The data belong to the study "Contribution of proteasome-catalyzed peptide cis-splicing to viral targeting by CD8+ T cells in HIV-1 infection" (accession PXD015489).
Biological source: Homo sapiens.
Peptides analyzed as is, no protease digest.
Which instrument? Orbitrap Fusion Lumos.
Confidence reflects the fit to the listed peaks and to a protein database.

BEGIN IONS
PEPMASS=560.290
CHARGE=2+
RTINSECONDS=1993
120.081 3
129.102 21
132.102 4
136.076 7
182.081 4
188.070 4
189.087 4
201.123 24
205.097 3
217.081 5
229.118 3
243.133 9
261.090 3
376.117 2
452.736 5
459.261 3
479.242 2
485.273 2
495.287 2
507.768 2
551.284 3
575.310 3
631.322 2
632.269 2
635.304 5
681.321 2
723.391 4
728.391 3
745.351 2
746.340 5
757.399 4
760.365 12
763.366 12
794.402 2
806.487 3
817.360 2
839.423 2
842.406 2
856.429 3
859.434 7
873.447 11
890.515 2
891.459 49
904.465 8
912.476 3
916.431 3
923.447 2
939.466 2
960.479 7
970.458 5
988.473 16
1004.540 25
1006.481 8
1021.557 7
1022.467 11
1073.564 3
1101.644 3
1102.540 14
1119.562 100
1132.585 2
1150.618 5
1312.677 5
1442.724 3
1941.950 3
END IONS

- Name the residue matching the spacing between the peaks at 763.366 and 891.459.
  Taking the difference yields 128.093, in agreement with lysine (K), residue mass 128.095.

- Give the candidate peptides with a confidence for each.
  DIKQKDMEL, almost certain

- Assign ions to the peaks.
  132.102 y1+; 201.123 a2+; 229.118 b2+; 243.133 y2-H2O+; 376.117 internal DME; 485.273 b4+; 551.284 precursor-H2O++; 635.304 y5+; 728.391 b6+; 745.351 y6-H2O+; 746.340 y6-NH3+; 763.366 y6+; 842.406 b7-NH3+; 859.434 b7+; 873.447 y7-H2O+; 891.459 y7+; 960.479 a8+; 970.458 b8-H2O+; 988.473 b8+; 1004.540 y8+

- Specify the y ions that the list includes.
  y1, y5, y6, y7 and y8.